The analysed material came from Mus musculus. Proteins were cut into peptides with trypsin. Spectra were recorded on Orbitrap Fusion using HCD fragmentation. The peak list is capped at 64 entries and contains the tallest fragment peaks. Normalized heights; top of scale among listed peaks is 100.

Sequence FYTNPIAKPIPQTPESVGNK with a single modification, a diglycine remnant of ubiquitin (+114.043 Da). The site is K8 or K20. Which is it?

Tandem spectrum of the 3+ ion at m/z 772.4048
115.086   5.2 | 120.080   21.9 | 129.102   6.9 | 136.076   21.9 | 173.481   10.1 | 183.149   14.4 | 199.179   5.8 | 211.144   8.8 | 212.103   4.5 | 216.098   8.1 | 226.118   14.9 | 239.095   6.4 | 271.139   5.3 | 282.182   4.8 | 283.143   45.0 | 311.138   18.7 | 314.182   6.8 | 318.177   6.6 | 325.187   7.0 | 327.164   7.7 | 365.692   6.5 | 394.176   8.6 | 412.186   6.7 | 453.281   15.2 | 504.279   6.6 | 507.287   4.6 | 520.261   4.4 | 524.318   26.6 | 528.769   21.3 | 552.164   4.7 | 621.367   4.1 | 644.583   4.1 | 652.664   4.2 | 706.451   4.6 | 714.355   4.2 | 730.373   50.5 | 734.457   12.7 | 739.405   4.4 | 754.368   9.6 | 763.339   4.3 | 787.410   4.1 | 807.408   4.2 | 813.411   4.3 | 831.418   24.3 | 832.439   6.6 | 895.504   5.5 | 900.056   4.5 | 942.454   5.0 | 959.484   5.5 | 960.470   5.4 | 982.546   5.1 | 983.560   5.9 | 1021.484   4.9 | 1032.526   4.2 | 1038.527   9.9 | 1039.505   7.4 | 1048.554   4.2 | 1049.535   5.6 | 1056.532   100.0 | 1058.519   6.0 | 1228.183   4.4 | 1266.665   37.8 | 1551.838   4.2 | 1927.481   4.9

The modification is located at K8, i.e. FYTNPIAK(gg)PIPQTPESVGNK. y7 at 730.373, y10 at 1056.532 and y12 at 1266.665 can be explained by K8 but not by K20.

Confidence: 99%
Interpreted peaks: y3 (318.177), y5 (504.279), y7 (730.373), y7 2+ (365.692), y8 (831.418), y9 (959.484), y10 (1056.532), y10 2+ (528.769), y12 (1266.665), y16 2+ (895.504), b2 (311.138), b3 (412.186), b7 (807.408), b8 (1049.535), y1-H2O (129.102), y8-H2O (813.411), y9-NH3 (942.454), y10-H2O (1038.527), y10-NH3 (1039.505), y10-NH3 2+ (520.261), b3-H2O (394.176), b8-NH3 (1032.526), a2 (283.143), int(PI-CO) (183.149), int(PI) (211.144), int(NP) (212.103), int(TN) (216.098), int(PQ) (226.118), int(VGN) (271.139), int(PIA) (282.182), int(AK(gg)) (314.182), int(NPI) (325.187), int(PQT) (327.164), int(K(gg)PI) (453.281), int(PIAK(gg)) (524.318), int(PIAK(gg)P) (621.367), int(PIAK(gg)PI) (734.457), F immonium (120.080), Y immonium (136.076)